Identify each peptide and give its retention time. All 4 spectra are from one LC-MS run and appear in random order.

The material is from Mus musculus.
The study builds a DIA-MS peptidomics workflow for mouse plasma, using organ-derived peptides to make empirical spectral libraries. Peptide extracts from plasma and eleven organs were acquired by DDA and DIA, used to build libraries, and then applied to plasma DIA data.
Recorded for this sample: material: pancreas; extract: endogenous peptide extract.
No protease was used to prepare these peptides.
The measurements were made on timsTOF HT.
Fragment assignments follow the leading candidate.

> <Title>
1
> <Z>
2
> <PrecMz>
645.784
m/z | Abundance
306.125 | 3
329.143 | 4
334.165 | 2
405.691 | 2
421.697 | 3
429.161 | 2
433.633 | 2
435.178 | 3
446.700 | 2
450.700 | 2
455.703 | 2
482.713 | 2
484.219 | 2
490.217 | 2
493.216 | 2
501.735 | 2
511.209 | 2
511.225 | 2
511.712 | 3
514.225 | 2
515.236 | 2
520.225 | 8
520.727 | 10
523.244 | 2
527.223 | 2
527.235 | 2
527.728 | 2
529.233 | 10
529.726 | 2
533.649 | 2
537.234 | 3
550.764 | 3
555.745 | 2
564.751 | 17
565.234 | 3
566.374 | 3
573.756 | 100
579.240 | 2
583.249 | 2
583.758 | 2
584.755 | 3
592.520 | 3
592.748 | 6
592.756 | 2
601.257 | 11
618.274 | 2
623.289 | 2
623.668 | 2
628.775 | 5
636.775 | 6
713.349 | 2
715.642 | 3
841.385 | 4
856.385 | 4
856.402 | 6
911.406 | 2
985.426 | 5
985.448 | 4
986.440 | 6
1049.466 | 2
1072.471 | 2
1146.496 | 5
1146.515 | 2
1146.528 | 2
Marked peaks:
mz,ion
306.125,y3 +SEA
435.178,y4 +E
1049.466,y10
1146.496,y11 +P
573.756,y11++
329.143,b4
856.385,b9
985.426,b10 +E
493.216,b10++
1072.471,b11 +S
601.257,b12++ +E
564.751,y11-H2O++
565.234,y11-NH3++
484.219,b10-H2O++
527.728,b11-H2O++
592.748,b12-NH3++
636.775,precursor-H2O++
Sequence: GSPSENRGAESEA (99%)
Eluted at 5.4 min

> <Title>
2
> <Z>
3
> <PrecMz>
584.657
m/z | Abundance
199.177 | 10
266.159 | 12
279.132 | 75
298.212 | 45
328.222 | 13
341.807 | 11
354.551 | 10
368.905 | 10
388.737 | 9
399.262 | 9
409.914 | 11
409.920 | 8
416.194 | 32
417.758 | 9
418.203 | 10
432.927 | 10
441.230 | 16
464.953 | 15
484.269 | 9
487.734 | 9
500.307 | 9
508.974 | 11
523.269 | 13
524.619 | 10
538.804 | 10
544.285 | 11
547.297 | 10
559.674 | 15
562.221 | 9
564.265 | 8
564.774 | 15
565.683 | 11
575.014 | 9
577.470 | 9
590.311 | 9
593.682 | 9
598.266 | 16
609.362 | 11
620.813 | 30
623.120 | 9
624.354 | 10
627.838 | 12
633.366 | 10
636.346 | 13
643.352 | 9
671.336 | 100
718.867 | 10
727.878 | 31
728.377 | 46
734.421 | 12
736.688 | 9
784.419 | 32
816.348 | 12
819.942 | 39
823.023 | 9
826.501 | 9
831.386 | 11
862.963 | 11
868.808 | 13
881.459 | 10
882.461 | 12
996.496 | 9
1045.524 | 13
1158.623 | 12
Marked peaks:
mz,ion
279.132,y2 +PY
416.194,y3 +H
544.285,y4 +K
643.352,y5 +V
881.459,y7 +HT
441.230,y7++
996.496,y8 +D
564.265,y9++ +M
620.813,y10++ +I
671.336,y11++ +T
727.878,y12++ +L
784.419,y13++ +L
819.942,y14++ +A
298.212,b3 +LAL
718.867,y12-H2O++
266.159,internal KH
328.222,internal LLT
399.262,internal ALLT
728.377,y12++ iso1
882.461,y7 iso1
Sequence: LALLTIMDHTVKHPY (99%)
Eluted at 35.9 min

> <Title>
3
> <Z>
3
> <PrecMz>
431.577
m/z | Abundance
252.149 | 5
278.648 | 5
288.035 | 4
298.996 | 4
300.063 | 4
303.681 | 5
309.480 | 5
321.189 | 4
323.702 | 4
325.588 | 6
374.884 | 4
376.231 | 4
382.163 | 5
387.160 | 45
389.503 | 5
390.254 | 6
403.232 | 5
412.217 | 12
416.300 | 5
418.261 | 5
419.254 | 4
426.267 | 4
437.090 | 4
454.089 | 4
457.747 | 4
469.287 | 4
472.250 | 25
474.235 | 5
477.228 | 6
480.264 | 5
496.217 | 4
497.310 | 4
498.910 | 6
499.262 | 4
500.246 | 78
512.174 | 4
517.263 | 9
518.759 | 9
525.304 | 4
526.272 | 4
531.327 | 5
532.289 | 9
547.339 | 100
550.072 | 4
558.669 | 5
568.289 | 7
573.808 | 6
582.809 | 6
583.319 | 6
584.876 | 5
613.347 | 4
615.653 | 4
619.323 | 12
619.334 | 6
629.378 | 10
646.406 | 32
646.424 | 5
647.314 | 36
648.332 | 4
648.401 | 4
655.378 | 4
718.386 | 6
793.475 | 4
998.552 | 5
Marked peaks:
mz,ion
416.300,y3 +RLK
547.339,y4 +M
646.406,y5 +V
323.702,y5++
793.475,y6 +F
387.160,b3 +DRD
500.246,b4 +L
647.314,b5 +F
517.263,b8++ +VMR
573.808,b9++ +L
629.378,y5-NH3
472.250,a4
619.323,a5
532.289,internal RDLF
Sequence: DRDLFVMRLK (99%)
Eluted at 26.6 min

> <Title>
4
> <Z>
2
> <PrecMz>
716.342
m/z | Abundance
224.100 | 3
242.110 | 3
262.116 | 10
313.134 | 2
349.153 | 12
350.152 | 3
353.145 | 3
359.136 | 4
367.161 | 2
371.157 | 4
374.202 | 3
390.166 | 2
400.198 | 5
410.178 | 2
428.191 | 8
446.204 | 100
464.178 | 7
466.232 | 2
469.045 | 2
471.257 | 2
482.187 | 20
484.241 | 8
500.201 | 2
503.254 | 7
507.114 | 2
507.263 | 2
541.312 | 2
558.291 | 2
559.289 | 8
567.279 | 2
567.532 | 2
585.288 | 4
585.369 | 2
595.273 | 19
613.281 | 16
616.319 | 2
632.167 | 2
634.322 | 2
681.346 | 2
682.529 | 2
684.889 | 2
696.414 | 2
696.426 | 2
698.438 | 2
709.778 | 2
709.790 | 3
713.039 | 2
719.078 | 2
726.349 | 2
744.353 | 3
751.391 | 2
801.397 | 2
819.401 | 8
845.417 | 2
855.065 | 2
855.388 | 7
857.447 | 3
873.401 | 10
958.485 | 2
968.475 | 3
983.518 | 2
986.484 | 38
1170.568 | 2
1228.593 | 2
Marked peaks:
mz,ion
262.116,y2 +GW
349.153,y3 +S
446.204,y4 +P
559.289,y5 +L
819.401,y7 +PY
500.201,b5
613.281,b6 +L
873.401,b8 +PY
986.484,b9 +L
1170.568,b11 +PS
428.191,y4-H2O
801.397,y7-H2O
367.161,b4-H2O
482.187,b5-H2O
595.273,b6-H2O
855.388,b8-H2O
968.475,b9-H2O
585.288,a6
958.485,a9
371.157,internal PGTD
471.257,internal PYLP
484.241,internal PGTDL
558.291,internal PYLPS
Sequence: EPGTDLPYLPSGW (99%)
Eluted at 45.5 min